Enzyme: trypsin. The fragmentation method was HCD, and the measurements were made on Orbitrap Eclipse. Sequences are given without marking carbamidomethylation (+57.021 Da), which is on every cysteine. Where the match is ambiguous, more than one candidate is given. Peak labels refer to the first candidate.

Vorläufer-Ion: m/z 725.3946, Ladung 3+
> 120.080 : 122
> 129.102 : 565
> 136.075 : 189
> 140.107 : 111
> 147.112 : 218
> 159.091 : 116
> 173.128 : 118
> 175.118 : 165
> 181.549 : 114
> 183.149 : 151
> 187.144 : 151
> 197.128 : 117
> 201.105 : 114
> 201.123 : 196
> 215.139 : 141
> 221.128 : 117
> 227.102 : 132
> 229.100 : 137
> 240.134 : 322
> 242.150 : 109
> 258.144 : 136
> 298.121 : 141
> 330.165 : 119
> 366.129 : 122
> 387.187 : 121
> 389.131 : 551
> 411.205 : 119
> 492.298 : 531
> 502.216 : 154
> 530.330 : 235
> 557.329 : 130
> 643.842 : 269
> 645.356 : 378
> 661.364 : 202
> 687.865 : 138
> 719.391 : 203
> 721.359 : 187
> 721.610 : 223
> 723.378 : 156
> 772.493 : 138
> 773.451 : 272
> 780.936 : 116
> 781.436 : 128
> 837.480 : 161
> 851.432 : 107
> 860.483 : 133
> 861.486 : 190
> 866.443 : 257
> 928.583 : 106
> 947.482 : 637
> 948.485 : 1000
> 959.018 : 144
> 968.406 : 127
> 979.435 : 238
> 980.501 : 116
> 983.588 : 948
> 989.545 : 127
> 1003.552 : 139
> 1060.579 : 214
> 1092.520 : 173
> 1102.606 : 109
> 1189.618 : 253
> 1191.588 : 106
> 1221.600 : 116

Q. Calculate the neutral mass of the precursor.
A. The value is 2173.162 Da, the product of (m/z − 1.00728) and 3.

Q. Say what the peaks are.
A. {"129.102": "y1-18", "136.075": "imm Y", "147.112": "y1", "240.134": "b2-18", "258.144": "b2", "366.129": "int. SYD", "387.187": "b3", "492.298": "y10^2+", "530.330": "y6", "645.356": "y7", "719.391": "precursor-18^3+", "773.451": "y8", "780.936": "y15^2+", "781.436": "y15^2+ isotope", "837.480": "y16^2+", "851.432": "b15^2+", "959.018": "y18^2+", "979.435": "b8", "983.588": "y10", "1092.520": "b9", "1191.588": "b10"}

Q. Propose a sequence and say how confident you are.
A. EKENLSYDLVPLKN(+0.98)GGVGIK, confident

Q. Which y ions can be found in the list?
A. y1, y6, y7, y8, y10, y15, y16 and y18.

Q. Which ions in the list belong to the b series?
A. b2, b3, b8, b9, b10 and b15.

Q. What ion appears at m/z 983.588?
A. Assignment for m/z 983.588: y10, i.e. the last 10 residues (PLKNGGVGIK), charge 1+.

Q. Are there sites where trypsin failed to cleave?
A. 2, located after K2 and K13.